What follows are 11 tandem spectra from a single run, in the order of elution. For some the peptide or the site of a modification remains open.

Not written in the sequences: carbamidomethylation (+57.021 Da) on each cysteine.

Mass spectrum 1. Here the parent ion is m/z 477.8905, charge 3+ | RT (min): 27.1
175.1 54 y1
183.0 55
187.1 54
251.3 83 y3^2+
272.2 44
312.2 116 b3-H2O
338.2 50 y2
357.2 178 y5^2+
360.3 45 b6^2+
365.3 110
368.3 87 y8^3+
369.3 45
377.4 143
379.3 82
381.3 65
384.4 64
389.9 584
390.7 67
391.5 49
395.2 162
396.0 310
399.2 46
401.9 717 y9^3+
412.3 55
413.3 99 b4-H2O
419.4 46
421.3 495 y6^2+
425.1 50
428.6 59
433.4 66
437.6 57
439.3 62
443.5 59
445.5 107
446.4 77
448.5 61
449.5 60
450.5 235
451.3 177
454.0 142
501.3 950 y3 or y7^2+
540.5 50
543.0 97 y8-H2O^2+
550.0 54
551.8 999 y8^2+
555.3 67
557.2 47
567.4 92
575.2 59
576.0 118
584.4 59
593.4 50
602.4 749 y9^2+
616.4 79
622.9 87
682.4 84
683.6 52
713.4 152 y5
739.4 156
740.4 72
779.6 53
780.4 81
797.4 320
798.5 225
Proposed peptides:
- EVTTCKPDYYR 98%
Calculated monoisotopic mass: 1430.6500 Da | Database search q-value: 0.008

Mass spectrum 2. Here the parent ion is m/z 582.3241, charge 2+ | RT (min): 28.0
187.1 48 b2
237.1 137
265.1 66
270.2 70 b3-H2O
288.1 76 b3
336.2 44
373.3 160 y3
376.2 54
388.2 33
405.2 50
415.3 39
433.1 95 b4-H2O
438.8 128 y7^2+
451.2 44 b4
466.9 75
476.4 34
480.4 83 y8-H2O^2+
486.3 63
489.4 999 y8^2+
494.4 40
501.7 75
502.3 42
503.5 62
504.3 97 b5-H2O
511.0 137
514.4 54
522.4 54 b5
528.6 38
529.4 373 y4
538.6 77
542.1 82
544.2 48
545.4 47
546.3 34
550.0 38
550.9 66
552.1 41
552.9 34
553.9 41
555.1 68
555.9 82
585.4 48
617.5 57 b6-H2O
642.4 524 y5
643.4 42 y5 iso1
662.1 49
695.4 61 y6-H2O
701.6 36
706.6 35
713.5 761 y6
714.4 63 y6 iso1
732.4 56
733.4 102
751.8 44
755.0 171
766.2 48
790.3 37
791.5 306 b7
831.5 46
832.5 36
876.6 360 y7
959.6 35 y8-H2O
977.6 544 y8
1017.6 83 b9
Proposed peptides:
- SVTYAIRPEK 98%
Calculated monoisotopic mass: 1162.6346 Da | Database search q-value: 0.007

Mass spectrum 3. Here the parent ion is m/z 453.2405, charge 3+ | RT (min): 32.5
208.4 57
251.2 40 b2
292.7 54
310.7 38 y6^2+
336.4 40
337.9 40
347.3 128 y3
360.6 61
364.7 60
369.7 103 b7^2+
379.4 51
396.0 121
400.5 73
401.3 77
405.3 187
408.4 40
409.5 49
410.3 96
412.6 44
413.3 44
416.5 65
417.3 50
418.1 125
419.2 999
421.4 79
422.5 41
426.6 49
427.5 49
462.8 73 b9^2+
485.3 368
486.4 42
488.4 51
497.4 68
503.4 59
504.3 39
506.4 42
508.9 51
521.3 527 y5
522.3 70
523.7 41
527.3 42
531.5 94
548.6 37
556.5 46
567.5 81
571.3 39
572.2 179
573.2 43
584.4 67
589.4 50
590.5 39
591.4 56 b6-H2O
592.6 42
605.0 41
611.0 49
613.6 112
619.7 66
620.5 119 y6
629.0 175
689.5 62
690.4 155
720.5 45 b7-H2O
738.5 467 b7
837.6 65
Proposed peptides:
- IHASISEVSSATR 95%
Calculated monoisotopic mass: 1356.6997 Da | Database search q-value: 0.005

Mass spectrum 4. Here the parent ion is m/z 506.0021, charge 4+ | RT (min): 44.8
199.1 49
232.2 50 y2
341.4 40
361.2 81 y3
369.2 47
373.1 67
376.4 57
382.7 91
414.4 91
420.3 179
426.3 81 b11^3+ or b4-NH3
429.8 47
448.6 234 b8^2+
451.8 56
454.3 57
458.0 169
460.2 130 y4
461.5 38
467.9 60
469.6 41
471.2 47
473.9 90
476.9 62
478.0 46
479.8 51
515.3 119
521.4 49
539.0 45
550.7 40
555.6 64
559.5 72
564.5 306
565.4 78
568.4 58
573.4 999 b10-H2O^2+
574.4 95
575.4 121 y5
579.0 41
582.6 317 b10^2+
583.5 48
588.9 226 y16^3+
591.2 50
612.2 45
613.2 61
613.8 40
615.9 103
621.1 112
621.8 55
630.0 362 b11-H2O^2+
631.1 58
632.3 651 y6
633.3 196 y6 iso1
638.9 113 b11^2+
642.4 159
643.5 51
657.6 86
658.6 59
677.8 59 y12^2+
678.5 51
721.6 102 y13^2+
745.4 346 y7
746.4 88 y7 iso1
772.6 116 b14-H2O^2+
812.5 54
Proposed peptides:
- EKANHSEVMHIIGDVEGR 98%
Calculated monoisotopic mass: 2019.9796 Da | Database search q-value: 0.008

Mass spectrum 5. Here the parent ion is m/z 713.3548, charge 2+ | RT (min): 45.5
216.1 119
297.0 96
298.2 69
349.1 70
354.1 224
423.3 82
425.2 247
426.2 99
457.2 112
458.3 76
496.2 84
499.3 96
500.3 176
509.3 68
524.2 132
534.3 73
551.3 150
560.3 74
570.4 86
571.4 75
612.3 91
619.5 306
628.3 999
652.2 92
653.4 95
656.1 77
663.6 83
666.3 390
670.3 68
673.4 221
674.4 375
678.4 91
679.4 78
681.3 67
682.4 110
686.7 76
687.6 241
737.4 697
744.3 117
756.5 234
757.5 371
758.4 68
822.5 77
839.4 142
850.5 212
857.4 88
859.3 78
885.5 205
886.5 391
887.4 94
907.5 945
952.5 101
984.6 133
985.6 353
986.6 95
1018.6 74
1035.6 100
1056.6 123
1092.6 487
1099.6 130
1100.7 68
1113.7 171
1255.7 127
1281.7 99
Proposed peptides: none found

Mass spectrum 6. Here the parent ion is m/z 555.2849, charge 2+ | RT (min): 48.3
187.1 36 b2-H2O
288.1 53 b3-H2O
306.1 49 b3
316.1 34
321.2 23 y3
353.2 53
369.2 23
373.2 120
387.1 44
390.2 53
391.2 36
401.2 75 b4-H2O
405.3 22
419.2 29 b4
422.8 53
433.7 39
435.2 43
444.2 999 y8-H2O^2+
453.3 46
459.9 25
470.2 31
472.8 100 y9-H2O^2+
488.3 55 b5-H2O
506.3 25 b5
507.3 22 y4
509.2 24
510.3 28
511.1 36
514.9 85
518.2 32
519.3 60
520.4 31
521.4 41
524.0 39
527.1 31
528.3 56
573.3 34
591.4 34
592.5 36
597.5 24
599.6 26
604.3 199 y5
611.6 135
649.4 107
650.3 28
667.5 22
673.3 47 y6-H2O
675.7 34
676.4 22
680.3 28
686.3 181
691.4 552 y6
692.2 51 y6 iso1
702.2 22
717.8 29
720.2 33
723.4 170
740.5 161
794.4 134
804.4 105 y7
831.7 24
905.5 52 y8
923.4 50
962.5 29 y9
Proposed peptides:
- FGTISPWSSK 98%
Calculated monoisotopic mass: 1108.5553 Da | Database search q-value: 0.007

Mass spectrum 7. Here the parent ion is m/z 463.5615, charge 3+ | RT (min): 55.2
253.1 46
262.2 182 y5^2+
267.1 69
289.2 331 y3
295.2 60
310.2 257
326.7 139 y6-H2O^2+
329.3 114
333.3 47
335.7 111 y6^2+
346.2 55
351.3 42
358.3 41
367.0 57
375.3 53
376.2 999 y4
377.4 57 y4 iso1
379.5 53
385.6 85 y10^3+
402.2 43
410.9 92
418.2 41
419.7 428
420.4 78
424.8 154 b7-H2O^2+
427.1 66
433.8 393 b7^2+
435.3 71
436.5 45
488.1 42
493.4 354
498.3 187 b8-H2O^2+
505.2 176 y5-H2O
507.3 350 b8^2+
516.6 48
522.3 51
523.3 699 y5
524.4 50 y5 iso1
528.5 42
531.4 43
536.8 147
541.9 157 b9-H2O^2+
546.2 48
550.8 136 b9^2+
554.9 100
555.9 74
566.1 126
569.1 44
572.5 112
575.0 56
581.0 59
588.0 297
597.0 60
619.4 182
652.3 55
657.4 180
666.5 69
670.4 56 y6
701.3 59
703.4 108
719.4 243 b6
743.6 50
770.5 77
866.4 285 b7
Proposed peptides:
- YAHVTFFFSGGR 80%

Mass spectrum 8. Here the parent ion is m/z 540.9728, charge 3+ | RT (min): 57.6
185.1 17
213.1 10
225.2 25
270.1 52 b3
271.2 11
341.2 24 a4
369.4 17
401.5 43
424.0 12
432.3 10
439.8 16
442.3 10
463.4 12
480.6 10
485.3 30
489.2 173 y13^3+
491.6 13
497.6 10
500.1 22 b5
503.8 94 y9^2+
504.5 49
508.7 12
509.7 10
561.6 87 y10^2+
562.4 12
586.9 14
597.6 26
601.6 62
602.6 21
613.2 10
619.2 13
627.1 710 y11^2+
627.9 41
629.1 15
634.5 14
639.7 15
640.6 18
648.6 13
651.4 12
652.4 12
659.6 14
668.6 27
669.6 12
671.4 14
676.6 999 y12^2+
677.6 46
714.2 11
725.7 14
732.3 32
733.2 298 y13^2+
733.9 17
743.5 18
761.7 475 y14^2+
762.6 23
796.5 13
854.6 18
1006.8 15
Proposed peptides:
- VGIVMDPIASISYKK 95%
Calculated monoisotopic mass: 1619.8957 Da | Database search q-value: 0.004

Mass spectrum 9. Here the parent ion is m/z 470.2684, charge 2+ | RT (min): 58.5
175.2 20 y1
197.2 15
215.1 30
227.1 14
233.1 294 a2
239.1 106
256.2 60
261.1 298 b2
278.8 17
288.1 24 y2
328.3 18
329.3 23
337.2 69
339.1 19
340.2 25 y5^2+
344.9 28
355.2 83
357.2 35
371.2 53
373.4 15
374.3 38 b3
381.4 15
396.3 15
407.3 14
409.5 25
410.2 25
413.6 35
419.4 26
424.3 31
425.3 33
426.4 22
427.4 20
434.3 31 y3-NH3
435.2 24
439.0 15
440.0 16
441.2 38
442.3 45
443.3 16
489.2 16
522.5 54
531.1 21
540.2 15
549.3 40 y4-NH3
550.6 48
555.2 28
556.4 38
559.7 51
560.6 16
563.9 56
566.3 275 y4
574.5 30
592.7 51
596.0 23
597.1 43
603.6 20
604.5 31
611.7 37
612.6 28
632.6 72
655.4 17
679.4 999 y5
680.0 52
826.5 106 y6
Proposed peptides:
- IFIDYLR 90%
Calculated monoisotopic mass: 938.5226 Da | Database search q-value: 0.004

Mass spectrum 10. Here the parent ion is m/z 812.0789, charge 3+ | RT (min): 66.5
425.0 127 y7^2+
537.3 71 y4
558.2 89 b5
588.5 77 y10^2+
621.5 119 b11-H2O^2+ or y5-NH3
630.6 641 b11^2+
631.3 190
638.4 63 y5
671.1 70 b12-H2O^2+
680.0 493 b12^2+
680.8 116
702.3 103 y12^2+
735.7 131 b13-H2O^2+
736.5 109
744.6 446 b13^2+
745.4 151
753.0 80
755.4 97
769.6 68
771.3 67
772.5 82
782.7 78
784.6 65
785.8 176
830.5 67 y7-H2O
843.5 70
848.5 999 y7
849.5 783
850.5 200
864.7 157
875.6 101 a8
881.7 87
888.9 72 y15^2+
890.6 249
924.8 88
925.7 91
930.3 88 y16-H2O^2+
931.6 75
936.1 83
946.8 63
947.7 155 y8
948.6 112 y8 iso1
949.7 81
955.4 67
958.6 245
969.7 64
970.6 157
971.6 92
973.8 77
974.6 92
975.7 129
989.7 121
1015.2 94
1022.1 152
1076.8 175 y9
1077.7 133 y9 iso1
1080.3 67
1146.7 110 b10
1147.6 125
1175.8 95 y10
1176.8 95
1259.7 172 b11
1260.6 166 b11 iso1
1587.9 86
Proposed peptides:
- QGQMLTEDENIVEVPLTVQYK 98%
Calculated monoisotopic mass: 2433.2097 Da | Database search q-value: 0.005

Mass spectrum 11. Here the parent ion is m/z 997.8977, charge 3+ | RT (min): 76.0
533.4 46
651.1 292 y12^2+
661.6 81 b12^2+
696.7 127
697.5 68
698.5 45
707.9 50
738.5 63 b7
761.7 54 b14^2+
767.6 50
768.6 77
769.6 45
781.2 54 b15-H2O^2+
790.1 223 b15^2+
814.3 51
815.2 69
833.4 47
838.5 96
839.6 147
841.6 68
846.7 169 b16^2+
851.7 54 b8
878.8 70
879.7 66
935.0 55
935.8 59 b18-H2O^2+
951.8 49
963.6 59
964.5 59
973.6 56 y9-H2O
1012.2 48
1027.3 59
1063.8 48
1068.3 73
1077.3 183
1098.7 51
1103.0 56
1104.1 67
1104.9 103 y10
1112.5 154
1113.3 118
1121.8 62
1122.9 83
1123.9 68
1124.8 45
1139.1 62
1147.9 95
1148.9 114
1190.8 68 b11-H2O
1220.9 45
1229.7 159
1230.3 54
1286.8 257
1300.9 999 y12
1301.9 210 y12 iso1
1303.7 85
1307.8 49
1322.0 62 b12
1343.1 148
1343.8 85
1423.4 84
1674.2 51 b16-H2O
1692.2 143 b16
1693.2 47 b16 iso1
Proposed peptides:
- ASLPQQILDELIAEGLPVLPVYLASSVR 60%

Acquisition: The proteins underwent trypsin digestion. The fragment scans are low resolution (about ±0.5 m/z).